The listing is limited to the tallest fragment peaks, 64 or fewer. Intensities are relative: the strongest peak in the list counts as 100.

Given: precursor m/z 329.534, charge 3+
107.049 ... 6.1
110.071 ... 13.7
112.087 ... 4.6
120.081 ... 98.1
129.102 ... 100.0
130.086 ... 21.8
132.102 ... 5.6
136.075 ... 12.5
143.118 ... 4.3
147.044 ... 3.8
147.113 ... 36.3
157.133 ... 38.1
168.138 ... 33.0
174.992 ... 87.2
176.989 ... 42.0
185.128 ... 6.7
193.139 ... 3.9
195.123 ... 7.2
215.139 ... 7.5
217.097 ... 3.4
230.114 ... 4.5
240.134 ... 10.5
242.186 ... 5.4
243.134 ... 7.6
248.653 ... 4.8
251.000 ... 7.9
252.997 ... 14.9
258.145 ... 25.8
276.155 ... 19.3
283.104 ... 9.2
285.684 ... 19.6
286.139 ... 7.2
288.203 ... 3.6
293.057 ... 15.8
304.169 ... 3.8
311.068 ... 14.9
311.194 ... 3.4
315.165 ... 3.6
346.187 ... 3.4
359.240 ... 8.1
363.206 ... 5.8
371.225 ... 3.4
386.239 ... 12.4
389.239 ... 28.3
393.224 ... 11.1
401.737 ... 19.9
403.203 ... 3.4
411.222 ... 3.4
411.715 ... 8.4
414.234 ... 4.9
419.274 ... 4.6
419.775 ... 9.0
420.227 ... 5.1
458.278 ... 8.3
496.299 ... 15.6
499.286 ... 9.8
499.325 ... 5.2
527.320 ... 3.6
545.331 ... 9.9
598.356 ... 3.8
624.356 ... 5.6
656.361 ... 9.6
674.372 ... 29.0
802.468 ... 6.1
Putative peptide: ALKEGVLEK (0.99)
Matched intensity: 43%
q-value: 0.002
Protein: Pleckstrin homology-like domain family A member 1 (PHLDA1, Q8WV24)
Position in protein: 150-158
Organism: Homo sapiens
Observed mass: 985.580 Da
Order not fixed by the main ion series: none
Peak assignments: [(129.102, "y1-H2O"), (130.086, "y1-NH3"), (147.113, "y1"), (157.133, "a2"), (185.128, "b2"), (195.123, "y3 2+"), (258.145, "y2-H2O"), (276.155, "y2"), (286.139, "internal-EGV"), (315.165, "internal-KEG"), (371.225, "y3-H2O"), (389.239, "y3"), (393.224, "y7-NH3 2+"), (401.737, "y7 2+"), (414.234, "internal-KEGV"), (458.278, "y8 2+"), (499.286, "b5"), (527.320, "y5-H2O"), (545.331, "y5"), (598.356, "b6"), (656.361, "y6-H2O"), (674.372, "y6"), (802.468, "y7")]

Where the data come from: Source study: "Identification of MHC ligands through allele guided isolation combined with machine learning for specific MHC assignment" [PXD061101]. Biological source: Homo sapiens. Experimental condition: strain: LP-1; material: cell line MHC class I immunopeptides; extract: sequential acetonitrile elution (mix). Was there a digestion step? No, the peptides were measured without protease treatment. The fragmentation method was HCD, and the measurements were made on Q Exactive.